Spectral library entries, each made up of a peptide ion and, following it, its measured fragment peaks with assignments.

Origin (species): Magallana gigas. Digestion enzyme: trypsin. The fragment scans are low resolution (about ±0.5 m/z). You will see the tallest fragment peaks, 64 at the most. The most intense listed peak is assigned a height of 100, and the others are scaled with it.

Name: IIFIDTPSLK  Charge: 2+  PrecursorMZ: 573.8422
[199.19,6%] a2
[226.23,1%]
[227.21,7%] b2
[297.25,1%]
[329.36,1%]
[373.39,2%]
[374.36,5%] b3
[444.38,2%] y4
[458.29,1%]
[459.39,2%]
[460.87,8%] y8(2+)
[480.59,4%]
[481.47,1%]
[482.48,1%]
[486.63,2%]
[487.38,5%] b4
[495.47,100%]
[496.30,6%]
[497.23,3%]
[498.28,2%]
[502.34,2%]
[508.29,1%]
[517.39,16%] y9(2+)
[523.96,24%]
[524.79,3%]
[525.96,2%]
[545.34,3%] y5
[551.51,1%]
[552.50,5%]
[553.26,1%]
[555.38,3%]
[556.27,3%]
[561.62,5%]
[564.62,13%] precursor-H2O(2+)
[565.40,3%]
[602.22,6%]
[637.63,1%]
[639.98,1%]
[649.41,5%]
[650.40,2%]
[660.39,11%] y6
[665.48,2%]
[684.41,1%]
[685.42,2%]
[703.37,2%]
[738.61,2%]
[746.28,1%]
[764.44,5%]
[765.50,2%]
[773.43,10%] y7
[778.52,1%]
[865.60,2%]
[892.51,1%]
[920.52,51%] y8
[921.57,3%] y8 isotope
[936.54,3%]
[937.52,1%]
[989.50,2%]
[990.52,1%]
[999.48,2%]
[1000.52,2%] b9
[1033.56,2%]
[1046.50,3%]
[1047.52,2%]
Estimated confidence: 0.99

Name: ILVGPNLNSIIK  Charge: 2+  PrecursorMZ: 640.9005
[199.14,4%] a2
[227.17,9%] b2
[281.24,2%]
[310.28,5%]
[326.30,5%] b3
[355.35,2%]
[383.29,4%] b4
[449.87,11%] y8(2+)
[460.30,2%] y4
[478.41,6%]
[486.32,2%]
[492.24,3%]
[509.28,4%]
[514.32,3%]
[515.28,3%]
[519.36,2%]
[524.43,2%]
[527.87,100%] y10(2+)
[528.88,3%]
[532.95,16%]
[533.84,4%]
[545.38,2%]
[549.16,6%]
[550.23,3%]
[554.49,3%]
[555.29,3%]
[574.34,6%] y5
[575.50,3%] y5 isotope
[583.51,4%]
[584.31,7%] y11(2+)
[584.92,2%]
[596.31,4%]
[597.33,4%]
[607.97,3%]
[618.46,4%]
[622.33,10%]
[623.42,10%]
[628.62,6%]
[629.38,4%]
[630.62,8%]
[631.50,27%]
[632.35,13%]
[650.30,6%]
[651.27,3%]
[683.43,3%]
[684.34,2%]
[765.31,11%]
[766.34,9%]
[767.30,3%]
[829.03,8%]
[839.42,3%]
[898.50,22%] y8
[899.45,8%] y8 isotope
[951.34,8%]
[952.34,11%]
[953.35,4%]
[955.49,48%] y9
[956.49,16%] y9 isotope
[1054.55,25%] y10
[1055.54,9%] y10 isotope
[1064.43,5%]
[1065.39,5%]
[1066.40,2%]
[1134.55,3%]
Estimated confidence: 0.99

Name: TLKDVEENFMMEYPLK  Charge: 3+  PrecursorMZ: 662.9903
[357.27,20%] y3
[383.10,11%]
[394.84,31%]
[452.35,22%]
[456.39,25%] y7(2+) or b8-H2O(2+)
[457.19,9%]
[484.35,11%]
[516.48,9%]
[520.31,47%] y4
[521.30,22%] y4 isotope
[524.82,22%]
[529.63,13%]
[530.41,24%]
[538.90,86%] b9(2+)
[546.29,9%]
[557.49,19%]
[558.35,15%]
[566.39,22%]
[578.06,17%]
[585.94,54%]
[586.87,21%]
[590.40,18%]
[595.61,25%]
[596.28,12%]
[604.43,30%] b10(2+)
[624.14,10%]
[628.35,13%]
[636.39,13%]
[645.36,12%]
[649.34,60%] y5
[650.52,26%] y5 isotope
[654.32,38%]
[686.44,10%] b6
[725.66,13%]
[734.52,61%] b12(2+)
[735.40,18%]
[746.43,14%]
[747.11,10%]
[752.59,18%]
[780.40,100%] y6
[781.42,40%] y6 isotope
[782.42,11%]
[788.40,29%]
[789.43,17%]
[807.10,10%]
[809.08,14%]
[815.63,34%]
[816.54,23%]
[817.50,27%]
[818.43,10%]
[850.98,9%]
[878.62,9%]
[886.76,10%]
[903.47,17%]
[911.44,76%] y7
[912.49,38%] y7 isotope
[913.43,12%]
[921.10,34%] b15(2+)
[921.96,13%]
[929.41,19%] b8
[1076.56,23%] b9
[1077.47,10%] b9 isotope
[1084.56,12%]
[1199.53,10%]
Estimated confidence: 0.99

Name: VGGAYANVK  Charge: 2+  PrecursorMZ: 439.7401
[157.16,17%] b2
[214.20,11%] b3
[257.29,24%]
[272.31,8%]
[281.39,11%]
[285.31,24%] b4
[346.55,8%]
[355.34,7%]
[360.35,8%] y3
[361.86,10%] y7(2+)
[367.65,6%]
[381.39,7%]
[390.53,8%]
[403.23,8%]
[404.26,9%]
[405.14,8%]
[407.08,15%]
[409.23,7%]
[412.45,6%]
[417.52,10%]
[419.40,7%]
[420.41,14%]
[421.51,17%]
[422.42,21%]
[423.52,8%]
[425.48,7%]
[427.17,6%]
[427.85,15%]
[428.50,17%]
[429.52,9%]
[430.62,62%] precursor-H2O(2+)
[431.41,69%]
[432.31,10%]
[433.71,17%]
[448.35,10%] b5
[452.50,8%]
[459.61,6%]
[469.06,31%]
[485.66,8%]
[486.50,6%]
[501.64,11%]
[502.38,7%]
[505.34,8%]
[516.41,12%]
[519.44,8%] b6
[533.31,9%]
[541.52,13%]
[542.38,7%]
[543.46,8%]
[545.49,24%]
[546.52,7%]
[550.54,16%]
[574.33,12%]
[577.41,7%] y5-NH3
[586.49,9%]
[594.37,100%] y5
[595.39,48%] y5 isotope
[599.39,10%]
[665.40,11%] y6
[692.35,6%]
[722.42,91%] y7
[723.40,19%] y7 isotope
[779.43,80%] y8
[780.43,18%] y8 isotope
Estimated confidence: 0.99